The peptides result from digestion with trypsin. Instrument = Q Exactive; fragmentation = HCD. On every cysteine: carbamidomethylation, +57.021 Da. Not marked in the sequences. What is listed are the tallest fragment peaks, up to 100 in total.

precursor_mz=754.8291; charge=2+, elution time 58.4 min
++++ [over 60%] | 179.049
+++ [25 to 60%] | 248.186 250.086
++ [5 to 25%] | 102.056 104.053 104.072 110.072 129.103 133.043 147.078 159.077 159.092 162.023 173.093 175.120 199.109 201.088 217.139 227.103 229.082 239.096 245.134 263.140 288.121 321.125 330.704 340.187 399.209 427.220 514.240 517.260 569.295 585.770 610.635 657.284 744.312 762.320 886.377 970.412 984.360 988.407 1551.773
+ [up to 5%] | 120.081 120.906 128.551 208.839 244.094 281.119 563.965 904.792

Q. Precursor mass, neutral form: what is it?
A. Using (m/z − 1.00728) × 2, the mass is 1507.644 Da.

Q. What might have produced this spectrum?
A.
1) EACKWSPELSAAC | confident

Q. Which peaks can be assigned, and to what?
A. a1 102.056 | Imm-C(cam) 133.043 | SA internal 159.077 | Imm-W 159.092 | a2 173.093 | y1 179.049 | PE-CO internal 199.109 | b2 201.088 | PE internal 227.103 | y2 250.086 | y3 321.125 | PEL internal 340.187 | SPEL internal 427.220 | PELSAA internal 569.295 | b10-H2O++ 585.770 | b5-H2O 657.284 | b6-H2O 744.312 | b6 762.320 | b8-H2O 970.412 | b8 988.407

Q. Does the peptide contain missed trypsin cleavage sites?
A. The peptide has 1, after K4.

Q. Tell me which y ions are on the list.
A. y1, y2 and y3.